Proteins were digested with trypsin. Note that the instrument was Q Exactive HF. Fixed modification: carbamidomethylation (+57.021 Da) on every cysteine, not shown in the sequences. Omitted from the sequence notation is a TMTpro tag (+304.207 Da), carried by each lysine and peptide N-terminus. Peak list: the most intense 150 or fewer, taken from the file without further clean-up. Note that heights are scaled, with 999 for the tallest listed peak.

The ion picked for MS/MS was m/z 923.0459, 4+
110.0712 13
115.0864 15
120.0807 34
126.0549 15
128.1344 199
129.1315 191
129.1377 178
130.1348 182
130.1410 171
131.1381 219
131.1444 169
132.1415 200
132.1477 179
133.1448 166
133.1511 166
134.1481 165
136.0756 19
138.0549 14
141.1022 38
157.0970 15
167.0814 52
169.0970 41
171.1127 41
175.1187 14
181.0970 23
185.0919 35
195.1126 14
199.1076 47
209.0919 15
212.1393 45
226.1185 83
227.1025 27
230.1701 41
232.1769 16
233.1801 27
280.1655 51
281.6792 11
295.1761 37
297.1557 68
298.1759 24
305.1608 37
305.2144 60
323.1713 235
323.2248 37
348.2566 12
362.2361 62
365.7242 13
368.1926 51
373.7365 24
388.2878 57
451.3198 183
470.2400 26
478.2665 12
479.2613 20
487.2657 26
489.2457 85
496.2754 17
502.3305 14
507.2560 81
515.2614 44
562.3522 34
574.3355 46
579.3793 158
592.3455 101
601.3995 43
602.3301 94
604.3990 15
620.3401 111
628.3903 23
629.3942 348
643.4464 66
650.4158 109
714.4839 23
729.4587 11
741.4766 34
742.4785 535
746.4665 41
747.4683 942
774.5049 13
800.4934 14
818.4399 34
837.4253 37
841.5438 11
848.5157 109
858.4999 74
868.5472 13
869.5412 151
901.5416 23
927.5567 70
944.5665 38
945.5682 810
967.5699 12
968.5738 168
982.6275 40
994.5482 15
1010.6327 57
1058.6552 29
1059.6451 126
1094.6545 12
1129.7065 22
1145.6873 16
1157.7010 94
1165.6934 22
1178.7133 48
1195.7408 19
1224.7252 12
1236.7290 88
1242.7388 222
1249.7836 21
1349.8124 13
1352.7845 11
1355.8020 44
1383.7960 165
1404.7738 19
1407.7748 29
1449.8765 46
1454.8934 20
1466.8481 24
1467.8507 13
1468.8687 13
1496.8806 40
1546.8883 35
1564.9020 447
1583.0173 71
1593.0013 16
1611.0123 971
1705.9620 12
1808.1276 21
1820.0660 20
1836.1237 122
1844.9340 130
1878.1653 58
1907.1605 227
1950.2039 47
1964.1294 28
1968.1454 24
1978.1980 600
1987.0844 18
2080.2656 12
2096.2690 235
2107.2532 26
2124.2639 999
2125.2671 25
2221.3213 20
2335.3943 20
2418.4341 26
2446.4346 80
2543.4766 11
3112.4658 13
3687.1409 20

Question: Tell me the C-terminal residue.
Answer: K, that is, lysine.

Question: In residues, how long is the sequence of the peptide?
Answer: The peptide is 27 residues long.

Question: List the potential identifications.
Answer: {"GPAVLPEPLKPQAAFPPQPSLPTPAQK": "99%"}

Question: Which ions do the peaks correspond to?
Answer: y1 = 451.3198 | y2 = 579.3793 | y3 = 650.4158 | y4 = 747.4683 | y5 = 848.5157 | y6 = 945.5682 | y7 = 1058.6552 | y8 = 1145.6873 | y9 = 1242.7388 | y12 = 1564.9020 | b1 = 362.2361 | b4 = 629.3942 | b5 = 742.4785 | b7 = 968.5738 | b9 = 1178.7133 | b10 = 1611.0123 | b12 = 1836.1237 | b13 = 1907.1605 | b14 = 1978.1980 | y2-NH3 = 562.3522 | y2-NH3^2 = 281.6792 | y4-H2O = 729.4587 | y4-NH3^2 = 365.7242 | y6-H2O = 927.5567 | y9-H2O = 1224.7252 | y10-H2O = 1352.7845 | y12-H2O = 1546.8883 | b10-H2O = 1593.0013 | b15-H2O = 2107.2532 | a3 = 502.3305 | a4 = 601.3995 | a5 = 714.4839 | a10 = 1583.0173 | a12 = 1808.1276 | a14 = 1950.2039 | int(PA-CO) = 141.1022 | int(PS-CO) = 157.0970 | int(PS-H2O) = 167.0814 | int(PA) = 169.0970 | int(AV) = 171.1127 | int(PT-H2O) = 181.0970 | int(PS) = 185.0919 | int(PP) = 195.1126 | int(PT) = 199.1076 | int(PE-H2O) = 209.0919 | int(PQ) = 226.1185 | int(PE) = 227.1025 | int(PSL-H2O) = 280.1655 | int(PQA) = 297.1557 | int(PSL) = 298.1759 | int(PPQ) = 323.1713 | int(PQAA) = 368.1926 | int(FPPQ) = 470.2400 | int(PSLPT) = 496.2754 | int(PPQPS) = 507.2560 | int(PQAAF) = 515.2614 | int(PPQPSL) = 620.3401 | int(PLK) = 643.4464 | int(PEPLK) = 869.5412 | immonium F = 120.0807 | intact tag = 305.2144 | tag reporter = 128.1344 | tag reporter = 129.1315 | tag reporter = 129.1377 | tag reporter = 130.1348 | tag reporter = 130.1410 | tag reporter = 131.1381 | tag reporter = 131.1444 | tag reporter = 132.1415 | tag reporter = 132.1477 | tag reporter = 133.1448 | tag reporter = 133.1511 | tag reporter = 134.1481

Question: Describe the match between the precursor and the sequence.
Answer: The calculated value is m/z 923.0457, and the resulting error is +0.2 ppm.

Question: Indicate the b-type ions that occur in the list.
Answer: b1, b4, b5, b7, b9, b10, b12, b13 and b14.

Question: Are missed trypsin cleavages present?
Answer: None present.